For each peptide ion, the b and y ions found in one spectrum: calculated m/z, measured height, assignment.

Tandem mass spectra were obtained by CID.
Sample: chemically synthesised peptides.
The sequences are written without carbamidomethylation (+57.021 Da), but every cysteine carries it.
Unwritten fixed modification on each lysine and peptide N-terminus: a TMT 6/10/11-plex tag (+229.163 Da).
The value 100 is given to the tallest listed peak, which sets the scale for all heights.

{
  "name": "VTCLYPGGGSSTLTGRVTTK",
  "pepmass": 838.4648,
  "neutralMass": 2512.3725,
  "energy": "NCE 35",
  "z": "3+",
  "mz": [329.24,376.28,417.27,430.29,445.78,477.32,496.31,552.85,578.37,590.32,603.37,646.89,677.44,690.41,703.40,718.92,747.43,775.94,824.46,866.46,890.56,906.00,918.98,962.54,963.52,991.61,1019.04,1020.54,1042.55,1069.56,1077.56,1093.08,1104.69,1134.58,1221.61,1292.77,1308.65,1409.69,1493.85,1522.78,1550.87,1647.92,1810.99],
  "intensity": [15,10,1,5,2,5,3,3,11,20,3,3,11,3,35,3,4,9,100,57,3,45,9,16,3,4,4,6,27,9,3,95,3,2,3,1,3,2,2,2,1,11,1],
  "label": ["b1","y1","y5(2+)","b2","y6(2+)","y2","y7(2+)","y8(2+)","y3","b3","y9(2+)","y10(2+)","y4","y11(2+)","b4","y12(2+)","y13(2+)","y14(2+)","y15(2+)","b5","y6","y16(2+)","b16(2+)","y17(2+)","b6","y7","b18(2+)","b7","y18(2+)","b19(2+)","b8","y19(2+)","y8","b9","b10","y10","b11","b12","y13","b13","y14","y15","y16"]
}

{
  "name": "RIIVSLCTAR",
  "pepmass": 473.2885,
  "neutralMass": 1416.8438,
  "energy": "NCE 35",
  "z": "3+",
  "mz": [175.12,193.64,246.16,250.18,254.12,306.72,310.66,347.20,354.18,356.26,386.27,399.77,403.71,456.32,460.26,499.36,507.23,516.80,536.33,586.85,612.44,620.32,622.37,707.35,711.51,798.54,806.42,911.62,919.50,1032.59,1071.65],
  "intensity": [42,21,8,18,6,21,11,32,3,24,14,47,3,42,8,2,91,2,65,94,15,44,100,82,6,5,20,3,6,6,2],
  "label": ["y1","b1(2+)","y2","b2(2+)","y4(2+)","b3(2+)","y5(2+)","y3","y6(2+)","b4(2+)","b1","b5(2+)","y7(2+)","b6(2+)","y8(2+)","b2","y4","y9(2+)","b7(2+)","b8(2+)","b3","y5","b9(2+)","y6","b4","b5","y7","b6","y8","y9","b7"]
}

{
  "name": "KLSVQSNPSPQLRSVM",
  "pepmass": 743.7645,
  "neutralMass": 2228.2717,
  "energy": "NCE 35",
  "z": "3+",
  "mz": [294.22,350.76,394.28,415.73,443.81,492.26,507.77,551.36,564.80,587.43,605.34,608.31,656.90,672.34,700.51,721.87,733.40,748.95,787.54,812.97,821.93,830.46,869.52,886.61,917.49,947.57,991.08,1014.54,1040.62,1101.70,1128.58,1215.61,1343.67,1399.83,1442.74,1529.77],
  "intensity": [4,7,27,9,20,5,65,28,1,8,11,95,11,2,74,73,5,1,8,8,2,60,8,11,14,3,7,100,8,5,12,29,5,2,1,2],
  "label": ["b1(2+)","b2(2+)","b3(2+)","y7(2+)","b4(2+)","y4","y9(2+)","b6(2+)","y10(2+)","b1","y5","y11(2+)","b8(2+)","y12(2+)","b2","y13(2+)","y6","b10(2+)","b3","b11(2+)","y15(2+)","y7","b12(2+)","b4","y8","b13(2+)","b14(2+)","y9","b15(2+)","b6","y10","y11","y12","b9","y13","y14"]
}

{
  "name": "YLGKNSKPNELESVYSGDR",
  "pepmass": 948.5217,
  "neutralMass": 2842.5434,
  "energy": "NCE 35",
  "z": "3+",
  "mz": [393.23,434.20,506.32,517.82,597.26,696.33,739.97,783.36,845.52,861.95,905.46,910.04,920.60,962.48,966.58,1025.49,1031.10,1034.64,1074.62,1121.67,1124.15,1141.11,1154.53,1169.62,1205.68,1226.17,1249.20,1268.58,1277.71,1335.22,1365.63,1478.93],
  "intensity": [5,2,3,2,5,3,32,17,8,5,10,23,8,3,8,12,15,5,5,3,10,3,3,15,8,15,3,3,3,100,32,3],
  "label": ["b1","y4","b2","b5(2+)","y5","y6","b7(2+)","y7","b9(2+)","y13(2+)","y14(2+)","b10(2+)","b4","y15(2+)","b11(2+)","y9","b12(2+)","b5","b13(2+)","b6","b14(2+)","y16(2+)","y10","y17(2+)","b15(2+)","y18(2+)","b16(2+)","y11","b17(2+)","b18(2+)","y12","b7"]
}

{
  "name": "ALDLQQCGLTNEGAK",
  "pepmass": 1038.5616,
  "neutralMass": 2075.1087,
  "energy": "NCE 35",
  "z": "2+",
  "mz": [301.21,376.28,414.29,447.31,504.33,529.32,633.38,642.40,653.83,717.86,747.42,770.46,774.41,831.92,848.47,888.46,898.52,961.55,1018.57,1058.55,1115.57,1178.60,1228.66,1306.66,1329.70,1434.72,1443.75,1547.80,1572.79,1629.81,1662.83,1700.85,1775.92],
  "intensity": [8,61,15,8,29,100,26,22,3,3,38,49,4,7,49,12,42,31,58,19,17,43,28,25,10,11,8,62,22,7,11,24,6],
  "label": ["b1","y1","b2","y2","y3","b3","y4","b4","y10(2+)","y11(2+)","y5","b5","y12(2+)","y13(2+)","y6","y14(2+)","b6","y7","y8","b7","b8","y9","b9","y10","b10","y11","b11","y12","b12","b13","y13","b14","y14"]
}

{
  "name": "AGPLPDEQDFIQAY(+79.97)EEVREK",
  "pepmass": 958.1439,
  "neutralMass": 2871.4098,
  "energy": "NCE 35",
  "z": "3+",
  "mz": [301.21,331.21,358.23,376.28,380.75,445.27,455.28,505.32,509.79,568.37,631.30,661.42,665.42,666.82,730.85,760.49,780.45,787.39,860.93,889.53,909.49,918.44,982.47,1018.57,1037.55,1046.99,1104.51,1152.57,1184.56,1209.58,1249.08,1258.10,1261.60,1286.61,1299.64,1332.64,1412.73,1460.70,1540.78,1573.78,1611.82,1720.85,1854.85,1983.89],
  "intensity": [8,5,10,27,8,8,4,11,4,43,8,10,4,7,6,10,44,16,45,10,100,47,3,10,26,20,33,55,4,19,14,14,8,20,15,9,16,4,9,3,1,3,2,2],
  "label": ["b1","y3(2+)","b2","y1","y4(2+)","y5(2+)","b3","y2","y6(2+)","b4","y7(2+)","y3","b5","y8(2+)","y9(2+)","y4","b6","y10(2+)","y11(2+)","y5","b7","y12(2+)","y13(2+)","y6","b8","y14(2+)","y15(2+)","b9","b18(2+)","y17(2+)","b19(2+)","y18(2+)","y7","y19(2+)","b10","y8","b11","y9","b12","y10","b13","y11","b14","b15"]
}

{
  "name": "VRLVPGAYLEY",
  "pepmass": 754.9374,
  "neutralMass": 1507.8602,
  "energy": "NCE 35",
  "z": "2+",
  "mz": [426.29,461.81,485.34,543.34,587.27,598.42,599.88,664.40,697.49,812.38,851.57,922.60,1085.67,1198.75,1327.79],
  "intensity": [1,3,1,25,1,3,28,100,17,12,1,7,12,8,1],
  "label": ["b6(2+)","b7(2+)","b2","b8(2+)","y4","b3","b9(2+)","b10(2+)","b4","y7","b6","b7","b8","b9","b10"]
}

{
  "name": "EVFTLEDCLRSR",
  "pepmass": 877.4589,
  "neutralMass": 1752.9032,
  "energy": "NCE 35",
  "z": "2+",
  "mz": [262.15,359.21,458.28,531.34,605.35,648.82,691.37,698.36,706.40,746.89,790.40,806.39,819.48,935.44,948.52,1048.52,1063.55,1149.57,1223.58,1296.64,1336.67,1395.70,1492.77,1579.80],
  "intensity": [1,10,11,2,10,1,71,30,10,7,24,17,9,2,27,3,100,4,3,4,3,4,6,7],
  "label": ["y2","b1","b2","y4","b3","y10(2+)","y5","y11(2+)","b4","b10(2+)","b11(2+)","y6","b5","y7","b6","y8","b7","y9","b8","y10","b9","y11","b10","b11"]
}

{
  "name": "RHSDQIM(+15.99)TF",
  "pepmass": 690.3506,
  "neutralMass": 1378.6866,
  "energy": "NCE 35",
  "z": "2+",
  "mz": [267.13,363.20,386.27,414.17,427.23,483.77,523.33,527.25,557.29,607.81,610.36,655.31,725.39,770.34,853.45,857.37,966.53,994.43,1113.57],
  "intensity": [3,14,11,8,17,20,3,5,44,100,14,23,85,2,6,4,14,7,1],
  "label": ["y2","b4(2+)","b1","y3","b5(2+)","b6(2+)","b2","y4","b7(2+)","b8(2+)","b3","y5","b4","y6","b5","y7","b6","y8","b7"]
}

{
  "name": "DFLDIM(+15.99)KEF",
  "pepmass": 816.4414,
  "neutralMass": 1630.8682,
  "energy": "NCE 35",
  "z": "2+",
  "mz": [345.20,456.76,492.27,570.81,605.35,644.35,652.39,669.38,720.38,733.90,799.42,833.46,912.51,980.50,1027.53,1140.62,1287.69],
  "intensity": [13,1,10,2,13,2,15,22,84,100,30,9,34,4,8,4,8],
  "label": ["b1","y5(2+)","b2","y7(2+)","b3","y8(2+)","y3","b7(2+)","b4","b8(2+)","y4","b5","y5","b6","y6","y7","y8"]
}

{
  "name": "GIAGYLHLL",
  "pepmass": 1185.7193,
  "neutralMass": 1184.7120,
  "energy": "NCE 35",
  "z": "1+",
  "mz": [400.28,471.31,528.33,691.40,715.41,786.45,804.48,899.53,941.54,1054.62],
  "intensity": [10,17,28,90,3,10,100,3,97,45],
  "label": ["b2","b3","b4","b5","y6","y7","b6","y8","b7","b8"]
}

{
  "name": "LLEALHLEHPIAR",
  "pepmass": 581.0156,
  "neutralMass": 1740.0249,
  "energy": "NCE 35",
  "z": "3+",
  "mz": [175.12,246.16,297.18,343.25,359.24,418.24,453.78,456.29,456.34,486.77,510.33,543.31,574.85,585.38,593.35,643.35,656.42,699.90,722.39,748.45,769.50,783.96,835.48,906.56,972.54,1019.65,1148.69],
  "intensity": [4,2,9,6,2,12,98,3,75,36,31,7,46,9,65,50,33,4,83,10,100,25,58,10,6,3,6],
  "label": ["y1","y2","y5(2+)","b1","y3","y7(2+)","b6(2+)","y4","b2","y8(2+)","b7(2+)","y9(2+)","b8(2+)","b3","y5","y11(2+)","b4","y12(2+)","y6","b11(2+)","b5","b12(2+)","y7","b6","y8","b7","b8"]
}

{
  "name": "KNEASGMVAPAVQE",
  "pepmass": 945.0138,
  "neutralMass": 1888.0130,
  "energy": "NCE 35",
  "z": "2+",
  "mz": [276.12,375.19,543.28,587.43,588.83,614.31,638.36,673.88,701.47,713.38,722.41,757.92,807.46,830.51,871.49,901.44,988.48,1045.60,1176.64,1275.71,1302.60,1346.75,1514.84,1613.91],
  "intensity": [2,2,42,3,19,19,40,92,2,1,10,76,76,4,72,6,5,4,13,44,1,100,3,7],
  "label": ["y2","y3","y5","b1","b7(2+)","y6","b8(2+)","b9(2+)","b2","y7","b10(2+)","b11(2+)","b12(2+)","b3","b13(2+)","y9","y10","b6","b7","b8","y13","b9","b11","b12"]
}

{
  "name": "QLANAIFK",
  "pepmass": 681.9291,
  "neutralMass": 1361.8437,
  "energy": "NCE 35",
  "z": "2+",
  "mz": [358.23,376.28,446.78,471.31,503.32,523.34,542.35,636.43,656.39,707.47,727.43,821.51,840.51,892.55,987.58,1005.63],
  "intensity": [58,100,7,47,2,77,65,49,37,23,49,58,49,49,30,60],
  "label": ["b1","y1","y6(2+)","b2","y7(2+)","y2","b3","y3","b4","y4","b5","y5","b6","y6","b7","y7"]
}